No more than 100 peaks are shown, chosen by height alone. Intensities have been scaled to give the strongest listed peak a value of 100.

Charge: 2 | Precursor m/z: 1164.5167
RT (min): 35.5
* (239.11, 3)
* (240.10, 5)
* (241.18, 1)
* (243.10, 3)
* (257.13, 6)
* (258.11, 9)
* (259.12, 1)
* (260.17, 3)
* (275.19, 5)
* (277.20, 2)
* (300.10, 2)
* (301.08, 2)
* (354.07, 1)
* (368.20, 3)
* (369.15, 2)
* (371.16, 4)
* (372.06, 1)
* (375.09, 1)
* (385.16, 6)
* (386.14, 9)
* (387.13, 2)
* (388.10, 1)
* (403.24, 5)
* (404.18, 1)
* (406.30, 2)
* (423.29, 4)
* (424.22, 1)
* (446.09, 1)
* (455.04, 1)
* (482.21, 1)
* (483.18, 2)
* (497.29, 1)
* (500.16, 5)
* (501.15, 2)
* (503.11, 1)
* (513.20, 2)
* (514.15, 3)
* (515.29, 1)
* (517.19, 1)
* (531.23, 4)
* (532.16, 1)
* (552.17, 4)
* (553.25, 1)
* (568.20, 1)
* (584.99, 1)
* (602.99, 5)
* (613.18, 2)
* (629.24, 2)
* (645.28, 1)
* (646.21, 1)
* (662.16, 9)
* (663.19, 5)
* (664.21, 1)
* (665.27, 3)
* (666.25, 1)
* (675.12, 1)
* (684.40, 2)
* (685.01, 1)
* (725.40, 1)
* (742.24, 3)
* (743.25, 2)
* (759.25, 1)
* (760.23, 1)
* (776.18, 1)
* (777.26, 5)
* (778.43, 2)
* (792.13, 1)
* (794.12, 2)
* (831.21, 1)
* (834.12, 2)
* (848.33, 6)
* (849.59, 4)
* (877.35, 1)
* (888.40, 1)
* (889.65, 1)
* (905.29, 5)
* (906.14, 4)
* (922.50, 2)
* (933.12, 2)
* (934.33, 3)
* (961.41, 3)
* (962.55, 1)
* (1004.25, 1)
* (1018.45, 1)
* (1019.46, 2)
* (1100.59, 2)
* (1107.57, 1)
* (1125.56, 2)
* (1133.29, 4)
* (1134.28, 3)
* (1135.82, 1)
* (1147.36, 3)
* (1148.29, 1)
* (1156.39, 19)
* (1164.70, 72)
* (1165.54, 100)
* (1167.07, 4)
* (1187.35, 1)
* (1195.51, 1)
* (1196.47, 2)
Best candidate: EGNMSREEAEAYLADMQQQK (very high)
Modifications: none
Formula: C94H150N28O37S2
Calculated mass: 2327.0158 Da
Explained intensity: 29%
Bonds covered: 11 of 19
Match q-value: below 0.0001
Protein: Sulfite reductase [NADPH] flavoprotein alpha-component (cysJ, O32214)
Location: 579-598
Order not shown by the fragments: E1-R6, A11-Y12, Q19-K20
Assigned peaks:
y2-H2O: 257.13
y2-NH3: 258.11
y2: 275.19
y3-H2O: 385.16
y3-NH3: 386.14
y3-NH3 isotope: 387.13
y3: 403.24
y3 isotope: 404.18
y4-H2O: 513.20
y4-NH3: 514.15
y4-NH3 isotope: 515.29
y4: 531.23
y4 isotope: 532.16
y5-NH3: 645.28
y5: 662.16
y5 isotope: 663.19
b6: 675.12
y6-H2O: 759.25
a7: 776.18
y6: 777.26
y6 isotope: 778.43
y7: 848.33
b8: 933.12
y8: 961.41
y8 isotope: 962.55
b9: 1004.25
y9-NH3: 1107.57
b10: 1133.29
b10 isotope: 1134.28
p-NH3^2: 1156.39
b11-NH3: 1187.35
y10: 1195.51

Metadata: Taxon: Bacillus subtilis subsp. subtilis NCIB 3610 = ATCC 6051 = DSM 10. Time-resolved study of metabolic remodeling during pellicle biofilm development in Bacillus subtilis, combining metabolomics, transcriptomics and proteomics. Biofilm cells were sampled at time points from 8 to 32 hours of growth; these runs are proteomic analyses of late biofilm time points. The sample: strain: NCIB 3610; material: pellicle biofilm cells; time: 28 h. The protein sample was treated with trypsin for digestion. The peptide ions were fragmented by HCD. Fragment masses are of low resolution, good to about 0.5 m/z.